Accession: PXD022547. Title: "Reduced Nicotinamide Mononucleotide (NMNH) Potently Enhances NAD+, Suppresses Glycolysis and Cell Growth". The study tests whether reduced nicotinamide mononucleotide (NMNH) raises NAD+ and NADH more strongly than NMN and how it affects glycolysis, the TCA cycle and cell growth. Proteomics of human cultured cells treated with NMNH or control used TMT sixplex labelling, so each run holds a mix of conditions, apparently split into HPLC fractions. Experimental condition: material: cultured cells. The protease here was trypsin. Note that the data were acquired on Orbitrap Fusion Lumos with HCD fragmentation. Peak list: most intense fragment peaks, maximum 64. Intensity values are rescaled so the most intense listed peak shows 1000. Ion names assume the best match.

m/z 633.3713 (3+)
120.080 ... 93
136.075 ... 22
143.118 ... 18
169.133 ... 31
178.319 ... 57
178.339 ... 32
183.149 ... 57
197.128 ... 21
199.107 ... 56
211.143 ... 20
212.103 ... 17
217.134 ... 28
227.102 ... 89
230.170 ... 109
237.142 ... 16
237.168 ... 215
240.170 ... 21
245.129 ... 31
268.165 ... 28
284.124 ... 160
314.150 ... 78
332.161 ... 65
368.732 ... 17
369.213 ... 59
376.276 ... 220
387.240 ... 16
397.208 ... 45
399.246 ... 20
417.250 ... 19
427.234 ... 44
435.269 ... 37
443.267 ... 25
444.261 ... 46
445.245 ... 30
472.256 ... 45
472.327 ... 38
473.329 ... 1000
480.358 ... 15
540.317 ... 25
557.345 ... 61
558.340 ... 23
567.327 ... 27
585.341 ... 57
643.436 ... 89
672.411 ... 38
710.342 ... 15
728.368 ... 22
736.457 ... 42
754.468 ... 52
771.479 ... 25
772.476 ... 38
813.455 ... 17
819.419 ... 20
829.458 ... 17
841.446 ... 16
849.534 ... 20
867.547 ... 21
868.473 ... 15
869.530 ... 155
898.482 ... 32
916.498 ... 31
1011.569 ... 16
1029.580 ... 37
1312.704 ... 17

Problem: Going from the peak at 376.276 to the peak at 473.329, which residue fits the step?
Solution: The step is 97.053; proline (P) has residue mass 97.053 and matches it.

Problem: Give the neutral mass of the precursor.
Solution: Result 1897.092 Da; calc: (m/z − 1.00728) × 3.

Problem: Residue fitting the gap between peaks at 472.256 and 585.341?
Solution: Delta = 113.085; match: leucine or isoleucine (L/I) (residue mass 113.084).

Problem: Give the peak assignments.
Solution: y(1) at 376.276 | y(2) at 473.329 | y(2)^2 at 237.168 | y(4) at 643.436 | y(5) at 772.476 | y(6) at 869.530 | y(6)^2 at 435.269 | b(5) at 472.256 | b(6) at 585.341 | b(8) at 829.458 | b(9) at 916.498 | b(10) at 1029.580 | b(13) at 1312.704 | y(5)-H2O at 754.468 | b(6)-H2O at 567.327 | b(9)-H2O at 898.482 | b(10)-H2O at 1011.569 | a(2) at 143.118 | a(5) at 444.261 | a(6) at 557.345 | int PI-CO at 183.149 | int PE-CO at 199.107 | int PI at 211.143 | int PF-CO at 217.134 | int PE at 227.102 | int PF at 245.129 | int GPI at 268.165 | int PEG at 284.124 | int PFS-H2O at 314.150 | int PFS at 332.161 | int LPEG at 397.208 | int IPFS at 445.245 | immonium F at 120.080 | cleaved tag at 230.170

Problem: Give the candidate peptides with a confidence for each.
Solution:
1. IGFGPIPFSLPEGLPK(tmt) - firm